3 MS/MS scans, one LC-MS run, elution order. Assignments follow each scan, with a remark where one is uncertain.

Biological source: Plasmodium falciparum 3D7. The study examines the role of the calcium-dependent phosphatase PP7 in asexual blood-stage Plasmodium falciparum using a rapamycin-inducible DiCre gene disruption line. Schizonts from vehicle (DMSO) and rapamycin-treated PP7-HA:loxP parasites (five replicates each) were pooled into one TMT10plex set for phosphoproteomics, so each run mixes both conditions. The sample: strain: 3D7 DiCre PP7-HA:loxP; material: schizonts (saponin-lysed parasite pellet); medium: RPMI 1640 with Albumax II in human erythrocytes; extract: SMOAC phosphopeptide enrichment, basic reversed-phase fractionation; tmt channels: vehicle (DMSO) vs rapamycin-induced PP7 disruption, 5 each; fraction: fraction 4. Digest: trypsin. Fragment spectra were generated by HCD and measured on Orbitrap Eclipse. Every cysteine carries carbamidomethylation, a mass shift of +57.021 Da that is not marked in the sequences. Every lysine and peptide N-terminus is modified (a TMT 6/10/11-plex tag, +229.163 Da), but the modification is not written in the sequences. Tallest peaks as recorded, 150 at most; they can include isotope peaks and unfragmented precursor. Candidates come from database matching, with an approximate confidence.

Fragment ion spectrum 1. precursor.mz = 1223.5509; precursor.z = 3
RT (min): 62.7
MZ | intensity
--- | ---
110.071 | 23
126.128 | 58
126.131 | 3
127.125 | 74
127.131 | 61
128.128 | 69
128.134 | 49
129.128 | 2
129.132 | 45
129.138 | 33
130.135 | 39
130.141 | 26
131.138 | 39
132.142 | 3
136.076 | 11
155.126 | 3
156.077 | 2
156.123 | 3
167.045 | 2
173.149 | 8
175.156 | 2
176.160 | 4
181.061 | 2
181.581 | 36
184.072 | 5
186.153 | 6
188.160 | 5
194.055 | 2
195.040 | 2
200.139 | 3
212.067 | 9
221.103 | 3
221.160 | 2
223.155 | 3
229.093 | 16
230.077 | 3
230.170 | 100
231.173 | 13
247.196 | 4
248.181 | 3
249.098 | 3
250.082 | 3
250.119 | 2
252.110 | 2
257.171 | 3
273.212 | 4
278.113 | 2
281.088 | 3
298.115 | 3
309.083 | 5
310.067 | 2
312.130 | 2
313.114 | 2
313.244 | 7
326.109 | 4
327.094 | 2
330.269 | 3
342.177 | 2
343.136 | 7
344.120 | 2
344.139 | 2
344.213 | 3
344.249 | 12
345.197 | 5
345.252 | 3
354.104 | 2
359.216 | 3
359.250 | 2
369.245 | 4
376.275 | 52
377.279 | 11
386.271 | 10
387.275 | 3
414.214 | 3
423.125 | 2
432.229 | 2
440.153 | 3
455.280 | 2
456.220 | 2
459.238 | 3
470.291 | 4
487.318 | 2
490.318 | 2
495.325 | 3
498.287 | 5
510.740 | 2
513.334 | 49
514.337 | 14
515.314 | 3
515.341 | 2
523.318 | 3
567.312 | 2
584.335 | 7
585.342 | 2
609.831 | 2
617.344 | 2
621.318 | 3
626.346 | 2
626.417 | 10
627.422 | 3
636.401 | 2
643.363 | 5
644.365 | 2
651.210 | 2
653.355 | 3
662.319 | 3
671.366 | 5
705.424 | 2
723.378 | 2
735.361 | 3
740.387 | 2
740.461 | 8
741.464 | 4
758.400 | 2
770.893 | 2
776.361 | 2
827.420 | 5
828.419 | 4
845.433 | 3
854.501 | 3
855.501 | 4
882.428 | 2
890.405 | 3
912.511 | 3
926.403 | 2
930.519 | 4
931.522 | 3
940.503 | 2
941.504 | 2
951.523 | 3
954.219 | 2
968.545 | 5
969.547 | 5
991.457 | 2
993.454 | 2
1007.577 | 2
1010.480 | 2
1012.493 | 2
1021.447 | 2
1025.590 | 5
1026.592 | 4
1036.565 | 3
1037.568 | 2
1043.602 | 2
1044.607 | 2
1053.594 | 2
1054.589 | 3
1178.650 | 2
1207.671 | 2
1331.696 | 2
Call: RES(+79.97)SSSLLY(+79.97)NNNNNNNM(+15.99)NNINNNIHK with an M+2 precursor
Confidence in the match: 0.25
Runners-up: RESSSS(+79.97)LLY(+79.97)NNNNNNNM(+15.99)NNINNNIHK with an M+2 precursor - 0.10; RESS(+79.97)SSLLY(+79.97)NNNNNNNM(+15.99)NNINNNIHK with an M+2 precursor - 0.10; RESSS(+79.97)SLLY(+79.97)NNNNNNNM(+15.99)NNINNNIHK with an M+2 precursor - 0.10; another sequence or form - 0.45
The site of the modification is ambiguous.
Assignments for the leading candidate:
| m/z | ion |
|---|---|
| 376.275 | y1 |
| 513.334 | y2 |
| 257.171 | y2 2+ |
| 626.417 | y3 |
| 740.461 | y4 |
| 854.501 | y5 |
| 968.545 | y6 |
| 386.271 | b1 |
| 515.314 | b2 |
| 359.250 | y1-NH3 |
| 495.325 | y2-H2O |
| 951.523 | y6-NH3 |
| 1178.650 | y8-NH3 |
| 498.287 | b2-NH3 |
| 584.335 | b3-H3PO4 |
| 671.366 | b4-H3PO4 |
| 758.400 | b5-H3PO4 |
| 845.433 | b6-H3PO4 |
| 487.318 | a2 |
| 342.177 | NNI internal |
| 343.136 | NNN internal |
| 456.220 | NNIN internal |
| 110.071 | immonium H |
| 136.076 | immonium Y |
| 230.170 | intact tag |
| 126.128 | tag reporter |
| 126.131 | tag reporter |
| 127.125 | tag reporter |
| 127.131 | tag reporter |
| 128.128 | tag reporter |
| 128.134 | tag reporter |
| 129.128 | tag reporter |
| 129.132 | tag reporter |
| 129.138 | tag reporter |
| 130.135 | tag reporter |
| 130.141 | tag reporter |
| 131.138 | tag reporter |
| 132.142 | tag reporter M+1 |
| 231.173 | intact tag M+1 |
| 344.139 | NNN internal M+1 |
| 377.279 | y1 M+1 |
| 387.275 | b1 M+1 |
| 514.337 | y2 M+1 |
| 515.341 | y2 M+2 |
| 585.342 | b3-H3PO4 M+1 |
| 627.422 | y3 M+1 |
| 741.464 | y4 M+1 |
| 855.501 | y5 M+1 |
| 969.547 | y6 M+1 |

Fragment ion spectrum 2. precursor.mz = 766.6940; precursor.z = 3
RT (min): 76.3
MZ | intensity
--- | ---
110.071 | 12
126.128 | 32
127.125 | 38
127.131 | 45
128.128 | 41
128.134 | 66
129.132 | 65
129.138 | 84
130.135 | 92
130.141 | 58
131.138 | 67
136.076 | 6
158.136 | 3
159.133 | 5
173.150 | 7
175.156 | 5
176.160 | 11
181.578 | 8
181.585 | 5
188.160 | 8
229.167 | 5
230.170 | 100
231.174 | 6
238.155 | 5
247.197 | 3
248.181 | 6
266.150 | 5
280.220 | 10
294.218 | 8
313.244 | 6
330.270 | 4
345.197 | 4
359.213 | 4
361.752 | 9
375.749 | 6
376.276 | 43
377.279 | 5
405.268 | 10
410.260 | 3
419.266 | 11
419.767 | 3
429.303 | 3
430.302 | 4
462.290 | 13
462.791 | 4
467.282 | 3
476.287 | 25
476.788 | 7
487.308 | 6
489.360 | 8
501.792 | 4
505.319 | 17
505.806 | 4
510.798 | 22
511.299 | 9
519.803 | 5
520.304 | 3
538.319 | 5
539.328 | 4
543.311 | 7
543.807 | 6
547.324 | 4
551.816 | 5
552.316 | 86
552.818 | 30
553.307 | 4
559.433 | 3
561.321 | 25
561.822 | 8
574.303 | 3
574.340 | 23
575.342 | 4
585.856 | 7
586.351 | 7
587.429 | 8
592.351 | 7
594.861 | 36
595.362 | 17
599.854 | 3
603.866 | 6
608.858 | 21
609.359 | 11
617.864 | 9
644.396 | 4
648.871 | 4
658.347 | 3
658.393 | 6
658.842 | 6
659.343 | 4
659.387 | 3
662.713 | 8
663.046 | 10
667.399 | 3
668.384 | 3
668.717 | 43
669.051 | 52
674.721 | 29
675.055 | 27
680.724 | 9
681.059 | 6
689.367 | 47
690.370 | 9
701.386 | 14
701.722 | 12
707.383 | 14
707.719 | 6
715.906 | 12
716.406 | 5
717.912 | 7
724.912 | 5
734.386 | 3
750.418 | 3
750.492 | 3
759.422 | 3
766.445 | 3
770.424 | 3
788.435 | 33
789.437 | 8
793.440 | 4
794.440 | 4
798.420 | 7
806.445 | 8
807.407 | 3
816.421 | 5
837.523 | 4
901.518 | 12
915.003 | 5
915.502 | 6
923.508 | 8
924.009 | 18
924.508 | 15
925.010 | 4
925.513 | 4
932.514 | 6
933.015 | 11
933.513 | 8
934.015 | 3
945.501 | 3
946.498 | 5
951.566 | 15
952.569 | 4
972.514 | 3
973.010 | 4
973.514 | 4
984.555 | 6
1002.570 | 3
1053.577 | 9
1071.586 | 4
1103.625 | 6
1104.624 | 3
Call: no peptide assigned

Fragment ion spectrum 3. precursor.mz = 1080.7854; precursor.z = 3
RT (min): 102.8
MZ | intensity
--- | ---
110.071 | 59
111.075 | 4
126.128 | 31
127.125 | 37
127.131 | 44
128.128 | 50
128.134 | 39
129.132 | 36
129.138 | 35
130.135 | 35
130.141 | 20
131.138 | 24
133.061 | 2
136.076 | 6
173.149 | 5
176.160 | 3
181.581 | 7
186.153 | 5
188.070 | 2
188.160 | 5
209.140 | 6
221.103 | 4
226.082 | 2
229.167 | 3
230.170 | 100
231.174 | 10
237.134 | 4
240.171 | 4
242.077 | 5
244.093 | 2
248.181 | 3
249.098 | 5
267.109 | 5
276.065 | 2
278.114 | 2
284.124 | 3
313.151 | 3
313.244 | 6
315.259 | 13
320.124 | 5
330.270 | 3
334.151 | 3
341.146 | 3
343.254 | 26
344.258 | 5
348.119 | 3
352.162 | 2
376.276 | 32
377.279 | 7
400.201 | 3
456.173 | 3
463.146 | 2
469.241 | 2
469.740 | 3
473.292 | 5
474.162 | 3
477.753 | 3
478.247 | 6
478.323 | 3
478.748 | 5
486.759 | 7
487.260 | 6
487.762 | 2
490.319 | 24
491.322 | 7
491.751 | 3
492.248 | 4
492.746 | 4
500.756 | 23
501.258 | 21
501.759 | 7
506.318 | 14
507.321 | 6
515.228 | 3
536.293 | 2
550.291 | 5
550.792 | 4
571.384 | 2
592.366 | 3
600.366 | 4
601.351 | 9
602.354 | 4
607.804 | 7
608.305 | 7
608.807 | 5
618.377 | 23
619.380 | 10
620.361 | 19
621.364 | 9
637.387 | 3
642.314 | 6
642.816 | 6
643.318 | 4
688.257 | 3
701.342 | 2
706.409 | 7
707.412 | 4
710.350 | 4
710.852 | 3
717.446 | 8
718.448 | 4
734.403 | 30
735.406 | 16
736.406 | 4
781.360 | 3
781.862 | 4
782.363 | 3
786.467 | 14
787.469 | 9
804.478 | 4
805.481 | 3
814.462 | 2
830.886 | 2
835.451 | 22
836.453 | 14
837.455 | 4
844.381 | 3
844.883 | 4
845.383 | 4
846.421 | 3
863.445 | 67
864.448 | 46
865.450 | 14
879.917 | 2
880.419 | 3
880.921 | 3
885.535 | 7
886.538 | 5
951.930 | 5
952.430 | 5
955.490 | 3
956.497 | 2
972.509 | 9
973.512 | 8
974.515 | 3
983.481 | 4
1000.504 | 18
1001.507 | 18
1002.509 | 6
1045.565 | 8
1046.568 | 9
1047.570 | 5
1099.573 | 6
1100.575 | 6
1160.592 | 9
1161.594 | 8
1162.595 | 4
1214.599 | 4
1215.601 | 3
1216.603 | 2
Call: LYNNEHVDS(+79.97)YDS(+79.97)GVDCVS(+79.97)VQNK
Confidence in the match: 0.90
Runners-up: LYNNEHVDS(+79.97)Y(+79.97)DSGVDCVS(+79.97)VQNK - 0.10
The site of the modification is ambiguous.
Formula: C122[13C]8H203N32[15N]2O54P3S
Error: +0.5 ppm
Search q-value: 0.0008
Assignments for the leading candidate:
| m/z | ion |
|---|---|
| 376.276 | y1 |
| 490.319 | y2 |
| 618.377 | y3 |
| 717.446 | y4 |
| 343.254 | b1 |
| 506.318 | b2 |
| 620.361 | b3 |
| 734.403 | b4 |
| 863.445 | b5 |
| 1000.504 | b6 |
| 500.756 | b6 2+ |
| 1099.573 | b7 |
| 550.291 | b7 2+ |
| 1214.599 | b8 |
| 607.804 | b8 2+ |
| 473.292 | y2-NH3 |
| 600.366 | y3-H2O |
| 601.351 | y3-NH3 |
| 786.467 | y5-H3PO4 |
| 885.535 | y6-H3PO4 |
| 1045.565 | y7-H3PO4 |
| 1160.592 | y8-H3PO4 |
| 846.421 | b5-NH3 |
| 983.481 | b6-NH3 |
| 491.751 | b6-H2O 2+ |
| 492.248 | b6-NH3 2+ |
| 642.314 | b9-H3PO4 2+ |
| 781.360 | b11-H3PO4 2+ |
| 315.259 | a1 |
| 478.323 | a2 |
| 592.366 | a3 |
| 706.409 | a4 |
| 835.451 | a5 |
| 972.509 | a6 |
| 209.140 | HV-CO internal |
| 226.082 | NE-H2O internal |
| 237.134 | HV internal |
| 244.093 | NE internal |
| 249.098 | EH-H2O internal |
| 267.109 | EH internal |
| 276.065 | DC internal |
| 278.114 | YN internal |
| 352.162 | HVD internal |
| 110.071 | immonium H |
| 136.076 | immonium Y |
| 230.170 | intact tag |
| 126.128 | tag reporter |
| 127.125 | tag reporter |
| 127.131 | tag reporter |
| 128.128 | tag reporter |
| 128.134 | tag reporter |
| 129.132 | tag reporter |
| 129.138 | tag reporter |
| 130.135 | tag reporter |
| 130.141 | tag reporter |
| 131.138 | tag reporter |
| 111.075 | immonium H M+1 |
| 231.174 | intact tag M+1 |
| 344.258 | b1 M+1 |
| 377.279 | y1 M+1 |
| 491.322 | y2 M+1 |
| 492.746 | b6-NH3 2+ M+1 |
| 501.258 | b6 2+ M+1 |
| 501.759 | b6 2+ M+2 |
| 507.321 | b2 M+1 |
| 550.792 | b7 2+ M+1 |
| 602.354 | y3-NH3 M+1 |
| 608.305 | b8 2+ M+1 |
| 608.807 | b8 2+ M+2 |
| 619.380 | y3 M+1 |
| 621.364 | b3 M+1 |
| 642.816 | b9-H3PO4 2+ M+1 |
| 643.318 | b9-H3PO4 2+ M+2 |
| 707.412 | a4 M+1 |
| 718.448 | y4 M+1 |
| 735.406 | b4 M+1 |
| 736.406 | b4 M+2 |
| 781.862 | b11-H3PO4 2+ M+1 |
| 782.363 | b11-H3PO4 2+ M+2 |
| 787.469 | y5-H3PO4 M+1 |
| 836.453 | a5 M+1 |
| 837.455 | a5 M+2 |
| 864.448 | b5 M+1 |
| 865.450 | b5 M+2 |
| 886.538 | y6-H3PO4 M+1 |
| 973.512 | a6 M+1 |
| 974.515 | a6 M+2 |
| 1001.507 | b6 M+1 |
| 1002.509 | b6 M+2 |
| 1046.568 | y7-H3PO4 M+1 |
| 1047.570 | y7-H3PO4 M+2 |
| 1100.575 | b7 M+1 |
| 1161.594 | y8-H3PO4 M+1 |
| 1162.595 | y8-H3PO4 M+2 |
| 1215.601 | b8 M+1 |
| 1216.603 | b8 M+2 |